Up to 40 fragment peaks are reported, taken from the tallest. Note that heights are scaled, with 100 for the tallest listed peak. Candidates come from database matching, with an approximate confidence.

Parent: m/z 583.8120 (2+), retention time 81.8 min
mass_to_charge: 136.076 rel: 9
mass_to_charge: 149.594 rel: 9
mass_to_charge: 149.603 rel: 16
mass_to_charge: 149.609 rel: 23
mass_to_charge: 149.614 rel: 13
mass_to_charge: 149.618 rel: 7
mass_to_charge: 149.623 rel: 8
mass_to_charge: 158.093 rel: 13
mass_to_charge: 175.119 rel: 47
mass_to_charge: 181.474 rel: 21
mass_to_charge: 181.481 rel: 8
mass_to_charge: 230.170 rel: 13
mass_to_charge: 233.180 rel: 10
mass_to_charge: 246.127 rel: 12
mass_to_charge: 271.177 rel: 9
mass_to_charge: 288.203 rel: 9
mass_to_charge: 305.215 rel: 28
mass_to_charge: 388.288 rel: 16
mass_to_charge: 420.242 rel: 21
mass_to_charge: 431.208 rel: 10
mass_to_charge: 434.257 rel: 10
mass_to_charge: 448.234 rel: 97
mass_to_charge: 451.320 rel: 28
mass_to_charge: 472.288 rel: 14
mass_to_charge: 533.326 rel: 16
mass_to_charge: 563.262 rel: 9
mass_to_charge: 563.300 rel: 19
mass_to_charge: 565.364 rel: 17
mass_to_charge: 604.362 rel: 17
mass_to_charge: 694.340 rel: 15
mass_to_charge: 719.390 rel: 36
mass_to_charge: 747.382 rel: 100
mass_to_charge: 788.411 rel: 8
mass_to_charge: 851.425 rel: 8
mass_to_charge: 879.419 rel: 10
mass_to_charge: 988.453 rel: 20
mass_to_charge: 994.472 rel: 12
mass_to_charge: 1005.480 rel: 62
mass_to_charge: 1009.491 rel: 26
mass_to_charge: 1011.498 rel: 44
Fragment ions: y1-17 at 158.093; y1 at 175.119; y2-17 at 271.177; y2 at 288.203; intact tag at 305.215; b1 at 420.242; y3-17 at 431.208; y3 at 448.234; b2 at 533.326; y4 at 563.262; b3 at 604.362; b4 at 719.390; y6 at 747.382; a5 at 851.425; b5 at 879.419
First choice: [+304.2071]-N[+0.9840]LADC[+57.0215]LR
Confidence in the match: 99%
Mods: a TMTpro tag on the N-terminus, deamidation on N1 and carbamidomethylation on C5
Elemental formula: C42[13C]7H84N12[15N]2O16S
Monoisotopic mass: 1165.6086 Da
Precursor mass error: +0.7 ppm
Share of listed intensity explained: 49%
Backbone bonds with an ion: 6 of 6

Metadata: Species in the dataset: Homo sapiens and Mus musculus. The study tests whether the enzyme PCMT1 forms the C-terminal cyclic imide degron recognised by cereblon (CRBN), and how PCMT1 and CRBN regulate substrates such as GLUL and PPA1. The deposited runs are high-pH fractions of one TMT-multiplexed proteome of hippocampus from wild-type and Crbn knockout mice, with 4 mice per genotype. Sample conditions: run type: fraction series; material: hippocampus; tmt channels: wild type and Crbn knockout mice (4 each); fraction: 7. Cleavage enzyme: trypsin. How were the spectra acquired? On Orbitrap Eclipse, using HCD.